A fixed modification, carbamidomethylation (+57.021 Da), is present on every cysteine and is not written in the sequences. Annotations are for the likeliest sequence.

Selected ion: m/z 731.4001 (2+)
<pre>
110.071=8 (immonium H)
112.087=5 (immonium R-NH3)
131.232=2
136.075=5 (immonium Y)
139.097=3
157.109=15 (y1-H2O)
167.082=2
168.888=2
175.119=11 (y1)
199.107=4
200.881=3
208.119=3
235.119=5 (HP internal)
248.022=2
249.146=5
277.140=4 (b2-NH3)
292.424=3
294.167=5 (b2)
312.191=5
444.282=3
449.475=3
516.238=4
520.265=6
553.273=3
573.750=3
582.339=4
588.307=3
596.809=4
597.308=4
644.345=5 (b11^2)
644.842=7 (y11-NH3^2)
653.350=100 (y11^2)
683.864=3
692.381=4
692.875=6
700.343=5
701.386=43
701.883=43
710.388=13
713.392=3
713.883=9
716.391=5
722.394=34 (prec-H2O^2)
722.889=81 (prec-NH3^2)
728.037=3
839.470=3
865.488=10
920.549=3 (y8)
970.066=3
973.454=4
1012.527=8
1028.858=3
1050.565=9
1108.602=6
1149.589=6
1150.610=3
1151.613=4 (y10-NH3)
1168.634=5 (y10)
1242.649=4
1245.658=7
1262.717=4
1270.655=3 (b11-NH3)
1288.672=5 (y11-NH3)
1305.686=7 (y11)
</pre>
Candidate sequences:
- RHPEYAVSVLLR and a sodium ion in place of a proton (+21.982 Da), position not fixed by the fragments: unlikely

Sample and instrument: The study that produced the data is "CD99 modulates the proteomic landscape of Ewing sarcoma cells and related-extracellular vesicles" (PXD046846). The sample under study is from Homo sapiens. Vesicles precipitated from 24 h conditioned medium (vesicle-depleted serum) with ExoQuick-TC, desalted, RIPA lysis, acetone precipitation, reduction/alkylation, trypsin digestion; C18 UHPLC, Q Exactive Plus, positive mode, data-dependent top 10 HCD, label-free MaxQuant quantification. Recorded for this sample: strain: TC-71; material: extracellular vesicles from cell culture medium; health: Ewing sarcoma; medium: IMDM with 10% vesicle-depleted fetal bovine serum; time: 24 h conditioning; extract: RIPA lysate, tryptic digest. The proteins were cleaved with trypsin.